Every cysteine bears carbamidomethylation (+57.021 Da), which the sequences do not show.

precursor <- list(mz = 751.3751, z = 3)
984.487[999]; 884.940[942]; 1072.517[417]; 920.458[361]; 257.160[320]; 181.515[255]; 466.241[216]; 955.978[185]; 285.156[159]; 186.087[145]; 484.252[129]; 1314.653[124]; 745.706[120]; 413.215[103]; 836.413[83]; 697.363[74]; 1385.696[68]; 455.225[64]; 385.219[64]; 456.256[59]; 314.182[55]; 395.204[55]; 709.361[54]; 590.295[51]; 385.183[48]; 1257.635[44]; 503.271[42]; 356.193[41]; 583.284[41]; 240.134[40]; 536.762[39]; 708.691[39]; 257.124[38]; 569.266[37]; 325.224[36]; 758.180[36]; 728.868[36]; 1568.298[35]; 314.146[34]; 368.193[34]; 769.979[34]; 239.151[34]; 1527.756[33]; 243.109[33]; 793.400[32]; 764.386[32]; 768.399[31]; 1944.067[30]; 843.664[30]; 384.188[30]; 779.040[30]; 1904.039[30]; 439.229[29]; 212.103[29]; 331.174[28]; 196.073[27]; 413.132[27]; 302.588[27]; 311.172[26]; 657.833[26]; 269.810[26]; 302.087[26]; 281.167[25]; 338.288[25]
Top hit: GAGVGAAPSGAAAGGKPSAANEAAWR
Confidence: 99%
Alternative assignments: none in contention
Monoisotopic mass: 2251.1094 Da
Precursor error: -2.6 ppm
Backbone bonds with an ion: 14 of 25
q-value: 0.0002
Neutral mass: 2251.103 Da
Order not fixed by the main ion series: G1-A2, S9-G10, G15-K16, P17-E22, A23-R26
Peaks accounted for: [(984.487, "y22^2"), (884.940, "y19^2"), (1072.517, "y10"), (920.458, "y20^2"), (257.160, "a4"), (466.241, "b7-18"), (955.978, "y21^2"), (285.156, "b4"), (186.087, "b3"), (484.252, "b7"), (1314.653, "y13"), (745.706, "parent-17^3"), (413.215, "b6"), (836.413, "y18^2"), (1385.696, "y14"), (455.225, "int. PSGAAA"), (385.219, "a6"), (456.256, "a7"), (314.182, "int. AGGK"), (395.204, "b6-18"), (709.361, "b19-18^2"), (1257.635, "y12"), (503.271, "y4"), (240.134, "int. AAP"), (536.762, "y10^2"), (708.691, "y24^3"), (257.124, "int. AAN"), (728.868, "y15^2"), (1527.756, "y16"), (764.386, "y16^2"), (384.188, "int. PSGAA"), (657.833, "y13^2")]

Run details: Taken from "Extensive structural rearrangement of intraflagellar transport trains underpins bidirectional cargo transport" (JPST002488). Origin (species): Chlamydomonas reinhardtii. The study determines the structure of retrograde intraflagellar transport trains in Chlamydomonas cilia using cryo-electron tomography and in situ cross-linking mass spectrometry. Cilia from a temperature-sensitive dynein-2 mutant, shifted to the restrictive temperature to enrich retrograde trains, were cross-linked with DSSO during deciliation. Size-exclusion fractions of the digest were analysed by LC-MS in two independent preparations. Experimental condition: strain: CC-4422 (dhc1b-3, mt+); genotype: dhc1b-3 temperature-sensitive dynein-2 heavy chain mutant; material: cilia; treatment: 34 °C for 10 hours, in situ DSSO cross-linking; medium: Tris-acetate-phosphate (TAP); extract: DSSO cross-linked peptides, size exclusion chromatography fraction; fraction: SEC C4. The proteins were cleaved with trypsin. Data were collected on Orbitrap Eclipse.